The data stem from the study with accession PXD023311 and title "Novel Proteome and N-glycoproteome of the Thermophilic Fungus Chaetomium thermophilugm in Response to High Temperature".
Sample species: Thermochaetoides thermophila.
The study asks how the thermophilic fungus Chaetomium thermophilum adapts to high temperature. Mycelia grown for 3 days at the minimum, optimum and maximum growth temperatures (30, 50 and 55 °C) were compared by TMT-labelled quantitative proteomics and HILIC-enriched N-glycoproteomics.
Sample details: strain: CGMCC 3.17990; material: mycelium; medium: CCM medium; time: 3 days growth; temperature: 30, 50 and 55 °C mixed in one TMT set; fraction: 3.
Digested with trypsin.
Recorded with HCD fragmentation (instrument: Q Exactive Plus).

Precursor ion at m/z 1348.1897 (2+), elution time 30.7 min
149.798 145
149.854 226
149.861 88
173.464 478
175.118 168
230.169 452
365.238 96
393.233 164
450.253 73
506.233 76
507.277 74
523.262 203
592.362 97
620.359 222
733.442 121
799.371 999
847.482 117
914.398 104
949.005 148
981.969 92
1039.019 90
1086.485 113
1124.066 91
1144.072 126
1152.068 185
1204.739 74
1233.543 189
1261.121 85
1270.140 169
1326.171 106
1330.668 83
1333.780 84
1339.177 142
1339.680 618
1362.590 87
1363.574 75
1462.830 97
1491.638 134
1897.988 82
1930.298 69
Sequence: [+229.1629]-YGGLLNK[+229.1629]EEFTADFENYAR
ID confidence: very high
Mods: a TMT 6/10/11-plex tag on the N-terminus and a TMT 6/10/11-plex tag on K7; Molecular formula: C117[13C]8H185N27[15N]2O37; Precursor error: -1.7 ppm; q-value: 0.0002; Protein: beta-glucosidase (CTHT_0070390, G0SHK8)
Peak identities:
149.798 145 ?
149.854 226 ?
149.861 88 ?
173.464 478 ?
175.118 168 y1
230.169 452 intact tag
365.238 96 a1
393.233 164 b1
450.253 73 b2
506.233 76 y4-17
507.277 74 b3
523.262 203 y4
592.362 97 a4
620.359 222 b4
733.442 121 b5
799.371 999 y6
847.482 117 b6
914.398 104 y7
949.005 148 b13^2+
981.969 92 y14^2+
1039.019 90 ?
1086.485 113 y9
1124.066 91 ?
1144.072 126 b16^2+
1152.068 185 y18^2+
1204.739 74 b7
1233.543 189 y10
1261.121 85 b18^2+
1270.140 169 ?
1326.171 106 ?
1330.668 83 ?
1333.780 84 b8
1339.177 142 p-18^2+
1339.680 618 p-17^2+
1362.590 87 y11
1363.574 75 ?
1462.830 97 b9
1491.638 134 y12
1897.988 82 ?
1930.298 69 ?